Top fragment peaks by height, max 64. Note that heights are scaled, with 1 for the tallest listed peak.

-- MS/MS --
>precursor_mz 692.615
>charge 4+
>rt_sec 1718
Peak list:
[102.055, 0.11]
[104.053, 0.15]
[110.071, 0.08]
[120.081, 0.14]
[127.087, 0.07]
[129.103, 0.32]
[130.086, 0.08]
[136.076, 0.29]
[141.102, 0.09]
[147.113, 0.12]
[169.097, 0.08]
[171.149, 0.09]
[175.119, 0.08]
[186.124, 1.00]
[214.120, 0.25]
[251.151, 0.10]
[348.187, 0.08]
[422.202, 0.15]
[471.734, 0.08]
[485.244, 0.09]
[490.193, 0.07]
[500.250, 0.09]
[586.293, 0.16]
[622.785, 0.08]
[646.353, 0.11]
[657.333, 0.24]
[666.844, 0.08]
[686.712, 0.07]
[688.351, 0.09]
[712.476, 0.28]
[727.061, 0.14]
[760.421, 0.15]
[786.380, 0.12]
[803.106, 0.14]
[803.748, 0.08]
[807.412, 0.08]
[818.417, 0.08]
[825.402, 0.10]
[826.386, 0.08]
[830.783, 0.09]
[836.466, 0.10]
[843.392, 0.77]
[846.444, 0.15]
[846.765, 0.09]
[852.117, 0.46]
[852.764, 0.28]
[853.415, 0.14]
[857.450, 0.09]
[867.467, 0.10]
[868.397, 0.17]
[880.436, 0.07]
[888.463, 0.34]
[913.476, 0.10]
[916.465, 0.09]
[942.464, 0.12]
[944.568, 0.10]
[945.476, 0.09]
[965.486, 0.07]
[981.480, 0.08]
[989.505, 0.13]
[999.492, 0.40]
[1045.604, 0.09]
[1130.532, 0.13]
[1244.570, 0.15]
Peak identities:
147.11 y(1) +K
348.19 y(3) +NS
485.24 y(4) +H
586.29 y(5) +T
657.33 y(6) +A
786.38 y(7) +E
843.39 y(8) +G
422.20 y(8)(2+)
942.46 y(9) +V
471.73 y(9)(2+)
999.49 y(10) +G
500.25 y(10)(2+)
1130.53 y(11) +M
1244.57 y(12) +N
622.79 y(12)(2+)
727.06 y(20)(3+)
803.11 y(22)(3+) +EV
852.12 y(23)(3+) +M[Oxidation]
214.12 b(2) +NV
490.19 b(4) +M[Oxidation]E
913.48 b(16)(2+)
807.41 b(22)(3+)
129.10 y(1)-18
130.09 y(1)-17
981.48 y(10)-18
825.40 b(7)-17
186.12 a(2)
688.35 precursor-17(4+)
102.06 E immonium
104.05 M immonium
110.07 H immonium
Leading candidate: NVM[Oxidation]EVPRLEKVVINMGVGEATHNSK (prob. 0.99)
Calculated monoisotopic mass: 2766.4157 Da
Explained intensity: 60%
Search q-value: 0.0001
Neutral mass: 2766.431 Da
Order not fixed by the main ion series: N1-V2, P6-I13, N23-S24

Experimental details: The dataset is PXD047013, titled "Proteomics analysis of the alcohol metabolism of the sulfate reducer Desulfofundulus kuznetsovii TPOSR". Source organism: Desulfofundulus sp. TPOSR. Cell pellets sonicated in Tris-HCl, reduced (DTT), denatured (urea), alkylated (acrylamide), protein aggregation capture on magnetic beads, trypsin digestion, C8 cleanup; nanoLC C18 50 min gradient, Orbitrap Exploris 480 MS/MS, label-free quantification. Conditions of this sample: strain: TPOSR (DSM 110707); genome: GCF_011393055.1; material: cells; treatment: lactate (20 mM) as electron donor; time: mid-exponential phase. Digestion protease: trypsin. Fragmentation: HCD; instrument: Orbitrap Exploris 480.